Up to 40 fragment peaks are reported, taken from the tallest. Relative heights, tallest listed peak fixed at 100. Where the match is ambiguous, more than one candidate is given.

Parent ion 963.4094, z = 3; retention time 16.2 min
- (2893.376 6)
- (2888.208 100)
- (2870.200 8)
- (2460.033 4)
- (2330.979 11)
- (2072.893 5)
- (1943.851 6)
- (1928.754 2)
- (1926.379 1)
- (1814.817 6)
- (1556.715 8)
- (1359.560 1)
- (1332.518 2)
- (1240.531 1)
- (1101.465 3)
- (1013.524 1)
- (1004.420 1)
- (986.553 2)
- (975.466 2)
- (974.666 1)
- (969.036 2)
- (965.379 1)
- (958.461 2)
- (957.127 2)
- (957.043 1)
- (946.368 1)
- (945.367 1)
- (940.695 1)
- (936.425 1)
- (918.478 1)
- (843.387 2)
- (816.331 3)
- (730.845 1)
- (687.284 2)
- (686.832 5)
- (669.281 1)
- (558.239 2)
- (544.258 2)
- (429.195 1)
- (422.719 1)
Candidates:
- GLEEEEEEEEEPSEGVDEERPEAGGK, probability 90%
Calculated monoisotopic mass: 2887.2003 Da
Matched intensity: 80%
Neutral mass: 2887.206 Da
Order not shown by the fragments: G1-L2, P12-S13, E14-V16, D17-K26
Annotation:
429.195  b4
544.258  y10 2+
558.239  b5
669.281  b6-H2O
686.832  y13 2+
687.284  b6
816.331  b7
843.387  y16 2+
945.367  b8
946.368  b8 iso1
1101.465  y20 2+
1332.518  b11
1359.560  y24 2+
1556.715  y15
1814.817  y17
1943.851  y18
2072.893  y19
2330.979  y21
2460.033  y22
2888.208  precursor

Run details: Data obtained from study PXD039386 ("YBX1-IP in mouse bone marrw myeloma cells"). Material from Mus musculus was analysed. Recorded for this sample: material: bone marrow myeloma cells; treatment: immunoprecipitation with anti-YBX1 antibody; extract: YBX1 immunoprecipitate, in-gel trypsin digest. Digest: trypsin. Fragmentation by CID; spectra measured on Q Exactive HF.